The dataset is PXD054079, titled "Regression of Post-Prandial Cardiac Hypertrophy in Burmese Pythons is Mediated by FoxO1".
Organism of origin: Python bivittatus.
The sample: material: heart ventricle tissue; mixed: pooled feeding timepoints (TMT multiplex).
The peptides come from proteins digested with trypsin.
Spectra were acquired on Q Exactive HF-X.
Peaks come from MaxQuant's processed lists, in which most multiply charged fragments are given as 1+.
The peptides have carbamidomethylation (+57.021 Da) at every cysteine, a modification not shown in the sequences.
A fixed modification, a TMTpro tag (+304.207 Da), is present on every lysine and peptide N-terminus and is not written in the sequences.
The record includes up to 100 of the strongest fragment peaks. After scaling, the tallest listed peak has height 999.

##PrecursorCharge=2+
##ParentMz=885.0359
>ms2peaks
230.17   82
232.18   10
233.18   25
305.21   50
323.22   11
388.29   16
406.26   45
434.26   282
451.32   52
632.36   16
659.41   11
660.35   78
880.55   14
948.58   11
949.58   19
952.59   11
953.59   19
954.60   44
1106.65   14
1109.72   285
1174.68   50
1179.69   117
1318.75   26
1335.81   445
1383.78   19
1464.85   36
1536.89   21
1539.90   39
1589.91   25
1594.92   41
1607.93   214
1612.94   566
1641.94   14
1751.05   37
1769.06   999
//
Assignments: 305.21 is intact tag, 406.26 is a1, 434.26 is b1, 451.32 is y1, 632.36 is a3, 659.41 is y6-H2O^2+, 660.35 is b3, 1109.72 is y4, 1318.75 is b6, 1335.81 is y6, 1769.06 is prec
Best match: EPEPEKK (75%)